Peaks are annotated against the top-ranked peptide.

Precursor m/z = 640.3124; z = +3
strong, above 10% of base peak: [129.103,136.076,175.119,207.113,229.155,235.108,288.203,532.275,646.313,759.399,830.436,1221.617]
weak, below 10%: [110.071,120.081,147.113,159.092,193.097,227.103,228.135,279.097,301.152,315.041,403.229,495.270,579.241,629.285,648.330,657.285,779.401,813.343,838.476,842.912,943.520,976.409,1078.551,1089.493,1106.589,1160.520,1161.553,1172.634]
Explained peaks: 175.12 y1, 288.20 y2, 403.23 y3, 532.28 y4, 646.31 y5, 759.40 y6, 830.44 y7, 943.52 y8, 1106.59 y9, 1221.62 y10, 842.91 y14 2+, 235.11 b2, 813.34 b7, 976.41 b8, 1089.49 b9, 1160.52 b10, 629.29 y5-NH3, 207.11 a2, 228.14 internal LN, 279.10 internal YD, 301.15 internal DGK, 136.08 Y immonium
Interpretation: YAYDGKDYLALNEDLR (50%) or YAYDGKDYIALNEDLR (50%)
Neutral mass: 1917.915 Da

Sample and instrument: The sample material stems from Homo sapiens. Fragmentation mode: HCD.